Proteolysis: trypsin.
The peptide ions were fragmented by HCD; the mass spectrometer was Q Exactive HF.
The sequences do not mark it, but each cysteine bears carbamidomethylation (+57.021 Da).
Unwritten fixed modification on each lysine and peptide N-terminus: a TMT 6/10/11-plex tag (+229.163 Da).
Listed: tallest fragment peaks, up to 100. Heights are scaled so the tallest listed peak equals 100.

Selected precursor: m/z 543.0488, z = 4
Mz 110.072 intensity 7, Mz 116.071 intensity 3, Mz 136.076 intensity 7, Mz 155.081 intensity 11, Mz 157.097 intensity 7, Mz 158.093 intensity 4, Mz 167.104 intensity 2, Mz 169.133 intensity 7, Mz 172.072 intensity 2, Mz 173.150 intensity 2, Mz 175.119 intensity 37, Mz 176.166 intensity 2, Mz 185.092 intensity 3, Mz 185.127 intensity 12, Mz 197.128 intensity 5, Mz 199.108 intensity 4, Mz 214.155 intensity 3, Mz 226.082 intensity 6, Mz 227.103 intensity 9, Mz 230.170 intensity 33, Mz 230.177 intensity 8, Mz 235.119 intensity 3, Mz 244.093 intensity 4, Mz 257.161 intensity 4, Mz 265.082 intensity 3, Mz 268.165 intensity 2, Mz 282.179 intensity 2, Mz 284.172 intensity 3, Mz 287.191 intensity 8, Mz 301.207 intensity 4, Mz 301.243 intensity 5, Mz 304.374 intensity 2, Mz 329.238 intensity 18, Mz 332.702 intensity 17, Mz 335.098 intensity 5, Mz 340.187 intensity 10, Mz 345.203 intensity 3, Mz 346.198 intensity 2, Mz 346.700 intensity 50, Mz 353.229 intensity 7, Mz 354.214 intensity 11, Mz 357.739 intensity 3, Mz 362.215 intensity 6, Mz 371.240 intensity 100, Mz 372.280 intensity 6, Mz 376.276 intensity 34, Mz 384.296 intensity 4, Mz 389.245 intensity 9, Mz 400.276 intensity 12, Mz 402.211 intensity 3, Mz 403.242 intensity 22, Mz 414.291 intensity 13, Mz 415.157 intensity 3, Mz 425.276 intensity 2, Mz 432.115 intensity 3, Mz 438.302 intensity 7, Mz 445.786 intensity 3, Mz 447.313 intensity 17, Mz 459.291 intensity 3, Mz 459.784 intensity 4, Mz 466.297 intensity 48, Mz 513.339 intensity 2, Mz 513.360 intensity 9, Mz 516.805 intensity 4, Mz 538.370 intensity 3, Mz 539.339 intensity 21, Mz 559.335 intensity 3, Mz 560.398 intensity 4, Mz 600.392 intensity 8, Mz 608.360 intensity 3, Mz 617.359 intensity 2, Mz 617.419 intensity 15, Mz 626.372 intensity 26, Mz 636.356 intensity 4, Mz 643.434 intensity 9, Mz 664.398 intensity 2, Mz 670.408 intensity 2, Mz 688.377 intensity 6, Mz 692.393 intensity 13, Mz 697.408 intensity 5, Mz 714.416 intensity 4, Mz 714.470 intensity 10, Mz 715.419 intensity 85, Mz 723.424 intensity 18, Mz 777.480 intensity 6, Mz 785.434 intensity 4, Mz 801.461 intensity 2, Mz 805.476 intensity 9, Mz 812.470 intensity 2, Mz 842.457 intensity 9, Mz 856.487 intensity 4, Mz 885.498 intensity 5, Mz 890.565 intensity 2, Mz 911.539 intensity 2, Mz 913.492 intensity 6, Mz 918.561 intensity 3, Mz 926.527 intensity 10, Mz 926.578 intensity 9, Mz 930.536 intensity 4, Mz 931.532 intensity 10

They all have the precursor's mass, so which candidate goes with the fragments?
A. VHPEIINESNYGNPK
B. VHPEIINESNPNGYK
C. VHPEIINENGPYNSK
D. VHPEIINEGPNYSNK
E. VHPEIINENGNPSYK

E.

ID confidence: near certain
Peak annotations: 346.700 b4^2, 466.297 b2, 376.276 y1, 230.170 intact tag, 626.372 y3, 403.242 b5^2, 539.339 y2, 329.238 b1, 723.424 y4, 692.393 b4, 340.187 int. PEI, 805.476 b5, 438.302 a2, 136.076 imm Y, 110.072 imm H, 777.480 a5, 362.215 y4^2, 301.243 a1, 516.805 b7^2, 459.784 b6^2, 608.360 y3-H2O, 918.561 b6, 415.157 int. NENG, 664.398 a4, 890.565 a6, 282.179 b3^2